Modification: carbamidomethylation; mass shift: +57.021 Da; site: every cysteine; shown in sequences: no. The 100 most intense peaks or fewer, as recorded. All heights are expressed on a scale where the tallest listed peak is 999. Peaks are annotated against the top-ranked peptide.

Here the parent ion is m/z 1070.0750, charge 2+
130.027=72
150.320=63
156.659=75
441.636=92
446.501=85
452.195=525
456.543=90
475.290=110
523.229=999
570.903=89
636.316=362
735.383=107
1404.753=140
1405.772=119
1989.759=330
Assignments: 475.29 is y4, 1404.75 is y14, 452.20 is b4, 523.23 is b5 +A, 636.32 is b6 +L, 735.38 is b7 +V
Matches:
1. (pyro)-QPWGALVASTASATNLLTNLK - very likely
Formula: C96H155N25O30
Precursor error: -0.8 ppm
Explained intensity: 69%
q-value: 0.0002
Protein: Transferrin-like (LOC113492255, A0A7E5VB15)
Species: Trichoplusia ni
Residues whose order the peaks leave open: Q1-G4, A8-L17, T18-K21

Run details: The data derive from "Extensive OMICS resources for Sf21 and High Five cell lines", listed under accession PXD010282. Organisms in this study: Spodoptera frugiperda and Trichoplusia ni. Sample details: strain: High Five; material: cells; extract: tryptic peptides, high pH reversed-phase prefractionated; method: MaxQuant Andromeda peak list, HCD FTMS. Proteolysis: trypsin. Fragment peaks have been charge-reduced to 1+ wherever their charge could be determined.